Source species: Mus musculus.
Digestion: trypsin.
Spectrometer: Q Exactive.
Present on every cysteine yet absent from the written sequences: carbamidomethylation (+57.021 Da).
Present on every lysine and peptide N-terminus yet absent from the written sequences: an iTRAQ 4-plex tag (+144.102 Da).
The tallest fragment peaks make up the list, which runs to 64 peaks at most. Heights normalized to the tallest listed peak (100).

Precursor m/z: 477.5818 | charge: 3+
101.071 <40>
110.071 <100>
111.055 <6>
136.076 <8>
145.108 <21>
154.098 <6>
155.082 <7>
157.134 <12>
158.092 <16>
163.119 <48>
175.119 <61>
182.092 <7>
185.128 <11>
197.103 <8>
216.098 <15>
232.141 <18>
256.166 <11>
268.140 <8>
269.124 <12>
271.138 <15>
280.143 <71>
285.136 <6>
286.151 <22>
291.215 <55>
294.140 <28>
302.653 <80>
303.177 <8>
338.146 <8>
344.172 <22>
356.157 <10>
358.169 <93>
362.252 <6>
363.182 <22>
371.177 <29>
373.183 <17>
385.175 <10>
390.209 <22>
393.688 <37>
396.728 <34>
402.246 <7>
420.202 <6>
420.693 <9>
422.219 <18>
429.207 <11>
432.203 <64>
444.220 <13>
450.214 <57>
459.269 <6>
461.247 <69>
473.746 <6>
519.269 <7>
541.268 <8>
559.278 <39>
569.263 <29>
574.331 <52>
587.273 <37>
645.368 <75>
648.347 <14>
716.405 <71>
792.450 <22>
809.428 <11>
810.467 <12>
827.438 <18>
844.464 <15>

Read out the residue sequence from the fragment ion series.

Precursor m/z = 477.5818, charge = 3+, neutral mass = 1429.724 Da.

Beginning at water plus a proton (19.018), read the y ions from the C-terminus:
y1 175.119: +156.101 = R
y2 303.177: +128.058 = Q
y3 390.209: +87.032 = S
y4 461.247: +71.038 = A
y5 574.331: +113.084 = L/I
y6 645.368: +71.037 = A
y7 716.405: +71.037 = A
y8 844.464: +128.059 = Q
Going from the last y ion to the whole peptide (MH+): 586.27 = an unresolved gap

b-ion series, N-terminus onward, starting at 1.007 (a proton):
b1 232.141: +231.134 = S with the terminal +144.10
b2 363.182: +131.041 = M
b3 450.214: +87.032 = S
b4 587.273: +137.059 = H

The peptide comes out as SMSHQAAIASQR, calculated mass 1429.722 Da. Note that the steps do not separate L from I.

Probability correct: 99%
Marked peaks:
101.071: Imm-Q
110.071: Imm-H
145.108: whole tag
157.134: internal-AI-CO
158.092: y1-NH3
175.119: y1
185.128: internal-AI
216.098: internal-SQ
232.141: b1
256.166: internal-AAI
271.138: internal-QAA
285.136: b4-H2O 2+
286.151: y2-NH3
294.140: b4 2+
303.177: y2
358.169: b5 2+
363.182: b2
373.183: y3-NH3
385.175: b6-NH3 2+
390.209: y3
393.688: b6 2+
420.202: b7-H2O 2+
420.693: b7-NH3 2+
422.219: a3
429.207: b7 2+
432.203: b3-H2O
444.220: y4-NH3
450.214: b3
461.247: y4
559.278: a4
569.263: b4-H2O
574.331: y5
587.273: b4
645.368: y6
716.405: y7
827.438: y8-NH3
844.464: y8